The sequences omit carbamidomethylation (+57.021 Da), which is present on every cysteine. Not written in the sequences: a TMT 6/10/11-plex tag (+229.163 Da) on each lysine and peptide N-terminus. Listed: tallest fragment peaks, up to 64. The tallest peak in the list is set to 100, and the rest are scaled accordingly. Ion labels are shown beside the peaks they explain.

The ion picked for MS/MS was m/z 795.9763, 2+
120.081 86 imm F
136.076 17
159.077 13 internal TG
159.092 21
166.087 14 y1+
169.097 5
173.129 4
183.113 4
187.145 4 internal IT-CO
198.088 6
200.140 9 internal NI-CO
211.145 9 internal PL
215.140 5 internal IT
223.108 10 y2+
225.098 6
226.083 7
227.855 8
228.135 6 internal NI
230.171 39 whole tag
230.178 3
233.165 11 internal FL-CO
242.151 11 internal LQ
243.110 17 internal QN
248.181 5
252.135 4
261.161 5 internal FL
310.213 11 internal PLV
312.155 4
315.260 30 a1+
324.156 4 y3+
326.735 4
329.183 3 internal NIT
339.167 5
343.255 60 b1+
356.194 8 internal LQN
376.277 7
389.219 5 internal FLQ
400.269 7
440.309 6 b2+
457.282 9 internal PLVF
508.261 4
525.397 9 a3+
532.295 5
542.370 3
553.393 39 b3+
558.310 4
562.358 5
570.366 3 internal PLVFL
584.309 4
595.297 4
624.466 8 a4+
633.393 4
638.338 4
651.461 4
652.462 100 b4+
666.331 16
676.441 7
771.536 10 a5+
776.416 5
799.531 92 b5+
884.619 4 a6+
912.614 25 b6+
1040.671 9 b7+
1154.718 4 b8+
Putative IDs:
- IPLVFLQNITGF, 99%
Modifications: only the fixed ones; Precursor mass error: -0.2 ppm; Cleavages seen: 11 of 11; Observed mass: 1589.938 Da; Termini: one end was not made by the enzyme; Residues the ladder does not order: none

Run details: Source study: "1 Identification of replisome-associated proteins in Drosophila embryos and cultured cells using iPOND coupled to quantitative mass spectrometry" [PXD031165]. The sample was prepared from Drosophila melanogaster. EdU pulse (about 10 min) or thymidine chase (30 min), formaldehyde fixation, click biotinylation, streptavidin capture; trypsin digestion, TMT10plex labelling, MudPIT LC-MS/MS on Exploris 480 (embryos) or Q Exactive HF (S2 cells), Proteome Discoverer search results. The sample: extract: iPOND streptavidin pull-down of EdU-labelled nascent chromatin; multiplexed conditions: EdU pulse and thymidine chase replicates. Peptides were generated by digestion with trypsin. Spectra were acquired by HCD fragmentation.